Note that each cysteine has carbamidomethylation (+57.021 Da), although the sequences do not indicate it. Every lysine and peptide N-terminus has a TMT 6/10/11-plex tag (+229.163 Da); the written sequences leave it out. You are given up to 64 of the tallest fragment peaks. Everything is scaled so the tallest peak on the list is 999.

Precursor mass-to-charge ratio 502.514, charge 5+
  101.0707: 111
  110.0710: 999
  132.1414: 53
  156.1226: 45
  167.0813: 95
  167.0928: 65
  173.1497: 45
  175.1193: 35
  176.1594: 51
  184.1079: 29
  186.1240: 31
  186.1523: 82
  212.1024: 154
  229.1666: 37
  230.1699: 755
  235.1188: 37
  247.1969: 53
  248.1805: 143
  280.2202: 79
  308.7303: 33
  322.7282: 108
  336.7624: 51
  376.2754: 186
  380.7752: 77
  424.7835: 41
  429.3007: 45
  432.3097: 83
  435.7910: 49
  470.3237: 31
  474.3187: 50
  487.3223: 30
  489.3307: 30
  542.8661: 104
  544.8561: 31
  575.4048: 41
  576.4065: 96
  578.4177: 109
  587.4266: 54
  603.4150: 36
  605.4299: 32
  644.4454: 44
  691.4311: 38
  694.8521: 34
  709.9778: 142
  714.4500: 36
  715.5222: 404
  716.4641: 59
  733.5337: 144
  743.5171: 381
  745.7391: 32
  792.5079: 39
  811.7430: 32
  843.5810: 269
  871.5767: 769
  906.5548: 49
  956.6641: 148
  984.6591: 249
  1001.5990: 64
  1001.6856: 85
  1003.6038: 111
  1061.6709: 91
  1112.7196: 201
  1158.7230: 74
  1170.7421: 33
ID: KGVQLQTHPNVDKK - almost certain
Calculated mass: 2507.5359 Da; Explained intensity: 68%; Backbone bonds with an ion: 12 of 13; Order not fixed by the main ion series: T7-H8
Fragment matches:
* 101.0707 = Q immonium
* 110.0710 = H immonium
* 184.1079 = internal PN-CO
* 212.1024 = internal PN
* 230.1699 = tag ion
* 235.1188 = internal HP
* 322.7282 = b2++
* 376.2754 = y1+
* 424.7835 = y3++
* 474.3187 = y4++
* 587.4266 = b1+
* 644.4454 = b2+
* 715.5222 = a3+
* 733.5337 = y2+
* 743.5171 = b3+
* 843.5810 = a4+
* 871.5767 = b4+
* 956.6641 = a5+
* 984.6591 = b5+
* 1061.6709 = y5+
* 1112.7196 = b6+
* 1158.7230 = y6+

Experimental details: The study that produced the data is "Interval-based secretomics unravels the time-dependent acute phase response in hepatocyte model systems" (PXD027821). Organism of origin: Homo sapiens. Sample conditions: material: secretome (cell culture supernatant). Proteolysis was carried out with trypsin. These spectra were measured on Q Exactive.